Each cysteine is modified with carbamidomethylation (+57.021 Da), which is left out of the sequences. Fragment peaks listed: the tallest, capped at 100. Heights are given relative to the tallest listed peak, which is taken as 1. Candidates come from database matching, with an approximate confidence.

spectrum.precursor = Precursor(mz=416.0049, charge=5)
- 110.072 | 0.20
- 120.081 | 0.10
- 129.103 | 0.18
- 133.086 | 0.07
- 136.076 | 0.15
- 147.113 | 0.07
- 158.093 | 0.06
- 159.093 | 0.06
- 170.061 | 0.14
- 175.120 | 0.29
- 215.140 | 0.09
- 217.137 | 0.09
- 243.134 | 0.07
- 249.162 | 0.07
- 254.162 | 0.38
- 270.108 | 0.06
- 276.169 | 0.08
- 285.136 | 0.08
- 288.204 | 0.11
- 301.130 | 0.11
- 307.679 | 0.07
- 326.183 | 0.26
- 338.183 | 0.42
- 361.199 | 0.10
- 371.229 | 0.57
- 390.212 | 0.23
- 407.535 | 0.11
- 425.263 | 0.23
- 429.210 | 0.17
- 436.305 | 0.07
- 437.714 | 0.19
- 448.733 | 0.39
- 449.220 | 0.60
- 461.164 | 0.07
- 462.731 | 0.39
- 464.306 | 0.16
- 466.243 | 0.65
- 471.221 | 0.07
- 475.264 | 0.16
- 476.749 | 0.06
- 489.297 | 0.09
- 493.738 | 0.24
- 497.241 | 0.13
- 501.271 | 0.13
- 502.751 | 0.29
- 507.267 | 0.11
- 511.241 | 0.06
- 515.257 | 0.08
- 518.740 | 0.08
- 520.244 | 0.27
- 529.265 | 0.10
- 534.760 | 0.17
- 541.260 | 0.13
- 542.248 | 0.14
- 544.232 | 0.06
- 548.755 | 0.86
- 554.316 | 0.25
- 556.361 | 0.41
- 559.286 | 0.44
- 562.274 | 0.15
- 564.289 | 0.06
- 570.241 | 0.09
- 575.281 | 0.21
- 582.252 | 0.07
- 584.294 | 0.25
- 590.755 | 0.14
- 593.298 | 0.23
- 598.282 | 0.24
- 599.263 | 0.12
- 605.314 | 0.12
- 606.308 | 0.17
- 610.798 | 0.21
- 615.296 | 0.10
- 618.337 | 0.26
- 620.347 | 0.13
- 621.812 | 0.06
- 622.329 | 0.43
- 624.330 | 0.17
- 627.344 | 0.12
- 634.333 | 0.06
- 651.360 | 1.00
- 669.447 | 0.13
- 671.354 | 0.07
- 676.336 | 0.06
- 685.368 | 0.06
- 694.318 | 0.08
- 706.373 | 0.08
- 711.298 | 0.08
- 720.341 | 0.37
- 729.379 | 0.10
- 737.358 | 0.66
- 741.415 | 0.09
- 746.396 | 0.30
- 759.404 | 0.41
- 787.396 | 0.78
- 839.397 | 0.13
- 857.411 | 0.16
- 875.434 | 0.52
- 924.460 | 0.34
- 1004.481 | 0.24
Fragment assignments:
- y1 +R, 175.120
- y2 +L, 288.204
- y3 +H, 425.263
- y5 +PE, 651.360
- y5(2+), 326.183
- y9(2+), 562.274
- y10(2+) +P, 610.798
- y10(3+), 407.535
- b3 +WFH, 471.221
- y1-NH3, 158.093
- y5-NH3, 634.333
- b4-NH3, 582.252
- b5-NH3, 711.298
- b8-NH3(2+), 497.241
- Imm-H, 110.072
- Imm-F, 120.081
- Imm-Y, 136.076
- Imm-W, 159.093
Top hit: WFHQEKPGDYHPEHLR [confident, 99%]
PTMs: none | Elemental formula: C96H130N28O25 | Calculated mass: 2074.9762 Da | Precursor mass error: +5.7 ppm | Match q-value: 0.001 | Taxon: Toxoplasma gondii | Stretches of unproven order: W1-H3, Q4-K6, G8-H11, P12-E13

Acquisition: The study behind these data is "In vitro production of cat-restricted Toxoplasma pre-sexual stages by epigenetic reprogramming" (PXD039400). The study's record names Homo sapiens and Toxoplasma gondii RH. Sample details: strain: RH AP2XII-1 mAID / AP2XI-2 mAID; material: infected human foreskin fibroblast cells; genotype: AP2XII-1 and AP2XI-2 conditional double knockdown (auxin-inducible degron); treatment: indole-3-acetic acid (AP2 depletion); time: 48 h; medium: DMEM with 10% fetal bovine serum. Proteolysis: trypsin. Measurements were performed with Q Exactive HF as the instrument.